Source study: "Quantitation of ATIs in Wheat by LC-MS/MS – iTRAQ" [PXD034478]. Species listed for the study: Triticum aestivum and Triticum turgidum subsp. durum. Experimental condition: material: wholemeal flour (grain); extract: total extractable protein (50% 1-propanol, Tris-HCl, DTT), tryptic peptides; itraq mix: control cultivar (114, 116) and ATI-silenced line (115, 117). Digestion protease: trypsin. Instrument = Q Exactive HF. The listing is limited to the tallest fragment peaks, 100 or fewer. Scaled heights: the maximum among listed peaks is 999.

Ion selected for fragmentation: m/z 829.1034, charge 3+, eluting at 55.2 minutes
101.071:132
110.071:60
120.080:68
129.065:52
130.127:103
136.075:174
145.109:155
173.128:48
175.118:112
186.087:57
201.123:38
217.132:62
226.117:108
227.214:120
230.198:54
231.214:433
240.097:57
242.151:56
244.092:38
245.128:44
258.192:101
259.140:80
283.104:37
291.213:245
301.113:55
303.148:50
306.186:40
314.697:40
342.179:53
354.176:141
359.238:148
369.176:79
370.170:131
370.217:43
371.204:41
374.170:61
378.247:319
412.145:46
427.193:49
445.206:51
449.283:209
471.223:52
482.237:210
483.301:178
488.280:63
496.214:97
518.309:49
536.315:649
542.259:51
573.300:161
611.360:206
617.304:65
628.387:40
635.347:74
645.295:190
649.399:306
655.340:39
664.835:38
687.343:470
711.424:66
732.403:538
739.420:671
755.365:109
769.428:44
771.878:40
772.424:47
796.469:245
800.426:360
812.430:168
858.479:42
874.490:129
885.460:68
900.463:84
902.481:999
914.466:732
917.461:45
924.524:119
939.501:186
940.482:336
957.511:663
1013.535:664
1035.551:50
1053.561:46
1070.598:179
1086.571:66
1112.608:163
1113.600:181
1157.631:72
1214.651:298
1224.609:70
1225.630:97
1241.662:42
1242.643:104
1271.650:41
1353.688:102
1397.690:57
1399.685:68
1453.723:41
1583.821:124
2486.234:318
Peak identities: 175.118 [y1], 359.238 [y3], 488.280 [y4], 635.347 [y5], 732.403 [y6], 957.511 [y8], 1070.598 [y9], 1157.631 [y10], 1214.651 [y11], 1583.821 [y15], 258.192 [b1], 483.301 [b3], 611.360 [b4], 739.420 [b5], 902.481 [b6], 1086.571 [b8], 1271.650 [b10], 812.430 [y7-17], 939.501 [y8-18], 940.482 [y8-17], 1053.561 [y9-17], 885.460 [b6-17], 1397.690 [b12-18], 230.198 [a1], 711.424 [a5], 874.490 [a6], 342.179 [PPF internal], 354.176 [PQQ internal], 370.170 [PSGQ internal], 374.170 [PFE internal], 427.193 [PSGQG internal], 445.206 [PFEA internal], 471.223 [PPFE internal], 482.237 [PQQQ internal], 542.259 [PPFEA internal], 645.295 [PQQQY internal], 655.340 [PPFEAI internal], 101.071 [imm Q], 120.080 [imm F], 136.075 [imm Y], 145.109 [intact tag]
Peptide: [+144.1021]-LPQQQYPSGQGSIQPPFEAIR
Conf.: 0.99
Mods: an iTRAQ 4-plex tag on the N-terminus
Formula: C109[13C]3H173N30[15N]O33
Mass error: +0.0 ppm
Share of listed intensity explained: 47%
Source protein: Prolamin (D2KFH0)
Location: 131-151
Protein's organism: Triticum aestivum
Measured neutral mass: 2484.288 Da
Stretches of unproven order: P2-Q3, P7-S8, G9-Q10, Q14-P15, A19-I20